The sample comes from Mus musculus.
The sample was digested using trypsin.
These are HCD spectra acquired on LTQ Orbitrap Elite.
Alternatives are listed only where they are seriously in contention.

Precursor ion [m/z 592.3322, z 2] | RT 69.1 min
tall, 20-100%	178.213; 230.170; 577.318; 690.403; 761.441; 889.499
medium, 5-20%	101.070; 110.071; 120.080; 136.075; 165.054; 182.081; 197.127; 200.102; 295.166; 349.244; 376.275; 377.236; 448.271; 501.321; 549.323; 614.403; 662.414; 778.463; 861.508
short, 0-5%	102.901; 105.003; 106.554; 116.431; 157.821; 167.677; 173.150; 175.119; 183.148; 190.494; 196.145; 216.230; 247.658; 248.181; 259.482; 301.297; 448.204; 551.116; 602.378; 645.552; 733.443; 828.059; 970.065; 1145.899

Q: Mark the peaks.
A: 182.081 y1 +Y | 295.166 y2 +I | 377.236 b1 +(+229.16)-F | 448.271 b2 +A | 577.318 b3 +E | 690.403 b4 +L | 761.441 b5 +A | 889.499 b6 +Q | 349.244 a1 | 549.323 a3 | 733.443 a5 | 861.508 a6 | 200.102 int(AQ) | 101.070 imm(Q) | 120.080 imm(F) | 136.075 imm(Y) | 230.170 cleaved tag

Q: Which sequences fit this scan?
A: (+229.16)-FAELAQIY
Probability: 99%

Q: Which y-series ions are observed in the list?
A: y1 and y2.